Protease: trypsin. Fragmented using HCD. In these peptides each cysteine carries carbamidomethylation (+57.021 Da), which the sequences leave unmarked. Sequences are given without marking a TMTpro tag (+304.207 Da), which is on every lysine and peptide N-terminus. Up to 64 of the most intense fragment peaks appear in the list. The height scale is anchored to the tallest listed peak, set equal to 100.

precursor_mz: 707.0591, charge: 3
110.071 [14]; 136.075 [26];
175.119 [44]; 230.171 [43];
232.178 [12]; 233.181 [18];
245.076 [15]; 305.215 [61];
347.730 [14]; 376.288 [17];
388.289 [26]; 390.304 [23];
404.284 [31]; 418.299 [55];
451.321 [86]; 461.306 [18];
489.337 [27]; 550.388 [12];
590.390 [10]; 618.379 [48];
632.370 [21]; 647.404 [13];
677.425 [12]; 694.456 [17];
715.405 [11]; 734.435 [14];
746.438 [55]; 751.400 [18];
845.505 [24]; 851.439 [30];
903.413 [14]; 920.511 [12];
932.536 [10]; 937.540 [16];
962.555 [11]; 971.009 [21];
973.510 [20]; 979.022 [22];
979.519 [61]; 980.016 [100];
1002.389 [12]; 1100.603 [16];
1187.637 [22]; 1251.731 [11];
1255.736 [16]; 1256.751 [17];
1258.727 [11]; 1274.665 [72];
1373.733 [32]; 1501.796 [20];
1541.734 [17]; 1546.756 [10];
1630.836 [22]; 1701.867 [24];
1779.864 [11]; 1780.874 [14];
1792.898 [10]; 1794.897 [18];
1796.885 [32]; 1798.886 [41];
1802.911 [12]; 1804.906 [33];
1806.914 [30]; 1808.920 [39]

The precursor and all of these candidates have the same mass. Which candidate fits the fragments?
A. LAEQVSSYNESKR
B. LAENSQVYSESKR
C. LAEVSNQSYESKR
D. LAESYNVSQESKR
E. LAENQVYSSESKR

The answer is A.

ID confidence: 99%
Peak labels: [(136.075, "imm(Y)"), (175.119, "y_1"), (305.215, "tag ion"), (347.730, "y_3++"), (390.304, "a_1"), (418.299, "b_1"), (489.337, "b_2"), (590.390, "a_3"), (618.379, "b_3"), (677.425, "y_3-NH3"), (694.456, "y_3"), (746.438, "b_4"), (751.400, "y_10++"), (845.505, "b_5"), (851.439, "y_12++"), (920.511, "y_5-NH3"), (932.536, "b_6"), (937.540, "y_5"), (1100.603, "y_6"), (1187.637, "y_7"), (1274.665, "y_8"), (1373.733, "y_9"), (1501.796, "y_10"), (1630.836, "y_11"), (1701.867, "y_12")]